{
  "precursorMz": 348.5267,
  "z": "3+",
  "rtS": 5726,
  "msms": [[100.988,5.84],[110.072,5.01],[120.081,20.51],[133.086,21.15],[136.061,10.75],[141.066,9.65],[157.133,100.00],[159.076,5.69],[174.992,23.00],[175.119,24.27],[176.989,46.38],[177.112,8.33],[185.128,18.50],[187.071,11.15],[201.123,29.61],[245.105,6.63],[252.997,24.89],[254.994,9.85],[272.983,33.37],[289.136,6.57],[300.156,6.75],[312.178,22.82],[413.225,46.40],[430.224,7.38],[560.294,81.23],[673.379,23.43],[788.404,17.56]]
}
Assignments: y1 (175.12) | y2 (312.18) | y3 (413.23) | y4 (560.29) | y5 (673.38) | y6 (788.40) | y7^2 (430.22) | b2 (185.13) | a2 (157.13) | internal-AD-CO (159.08) | internal-AD (187.07) | internal-LAD (300.16) | immonium H (110.07) | immonium F (120.08)
First choice: ALADIFTHR (very strong)
Elemental formula: C47H74N14O13
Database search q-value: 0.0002
Order not shown by the fragments: A1-L2

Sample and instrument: Digestion of the proteins employed trypsin. Instrument: Q Exactive HF (fragmentation by HCD).